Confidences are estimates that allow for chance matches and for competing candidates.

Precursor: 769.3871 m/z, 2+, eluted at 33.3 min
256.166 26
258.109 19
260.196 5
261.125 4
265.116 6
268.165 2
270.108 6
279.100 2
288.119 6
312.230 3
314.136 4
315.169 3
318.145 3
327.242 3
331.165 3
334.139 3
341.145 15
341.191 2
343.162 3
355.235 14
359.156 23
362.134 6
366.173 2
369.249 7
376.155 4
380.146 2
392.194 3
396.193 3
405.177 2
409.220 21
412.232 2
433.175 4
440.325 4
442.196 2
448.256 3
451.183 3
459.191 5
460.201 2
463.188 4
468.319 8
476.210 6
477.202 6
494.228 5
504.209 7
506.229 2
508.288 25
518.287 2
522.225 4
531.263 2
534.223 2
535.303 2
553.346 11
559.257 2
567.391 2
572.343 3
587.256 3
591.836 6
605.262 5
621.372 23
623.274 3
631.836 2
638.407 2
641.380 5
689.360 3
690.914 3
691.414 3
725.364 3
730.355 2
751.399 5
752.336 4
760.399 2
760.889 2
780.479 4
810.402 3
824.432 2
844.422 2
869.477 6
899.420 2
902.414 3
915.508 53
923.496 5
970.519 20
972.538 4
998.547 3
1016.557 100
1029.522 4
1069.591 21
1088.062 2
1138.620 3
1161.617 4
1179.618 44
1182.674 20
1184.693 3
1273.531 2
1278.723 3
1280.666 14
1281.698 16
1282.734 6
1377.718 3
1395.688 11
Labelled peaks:
258.109,b3
265.116,int. TY
270.108,int. ADT-H2O
288.119,int. ADT
341.145,b4-H2O
359.156,b4
362.134,int. DTY-H2O
380.146,int. DTY
392.194,y3-NH3
396.193,int. TFF
409.220,y3
451.183,int. ADTY
494.228,a5
504.209,b5-H2O
508.288,y4
522.225,b5
559.257,int. YTFF
605.262,b6-H2O
621.372,y5
631.836,y10-H2O++
915.508,y7
998.547,y8-H2O
1016.557,y8
1161.617,y9-H2O
1179.618,y9
1280.666,y10
1395.688,y11
Candidate peptides:
1. AADTYTFFIVYAR 99%
Chemical formula: C74H104N16O20 | Calculated mass: 1536.7613 Da | Share of listed intensity explained: 55% | Bond coverage: 8 of 12 | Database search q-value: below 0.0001 | From protein: B12-binding domain-containing protein (BHS09_21630, A0AAE6KTH2) | Position in protein: 59-71 | Species: Myxococcus xanthus | Measured neutral mass: 1536.760 Da | Order not shown by the fragments: Y11-R13
Another precursor seems to contribute: GVVVLVTTHLEELK (2+, m/z 768.95): b3 256.166, y2 260.196, b4 355.235, b5 468.319, y7 869.477, y8 970.519, y9 1069.591, y10 1182.674

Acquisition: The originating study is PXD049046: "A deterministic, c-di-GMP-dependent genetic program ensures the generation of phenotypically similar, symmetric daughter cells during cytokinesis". Species: Myxococcus xanthus. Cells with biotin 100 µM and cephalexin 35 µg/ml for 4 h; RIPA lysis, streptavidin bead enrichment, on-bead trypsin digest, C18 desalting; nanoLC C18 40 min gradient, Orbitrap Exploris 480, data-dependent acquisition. Conditions of this sample: material: cells; treatment: biotin 100 µM and cephalexin 35 µg/ml; time: 4 h; medium: 1% CTT liquid medium; extract: streptavidin enrichment of biotinylated proteins, on-bead tryptic digest. Peptides were produced with trypsin as the protease. Tandem mass spectra were obtained on Orbitrap Exploris 480 by means of HCD fragmentation.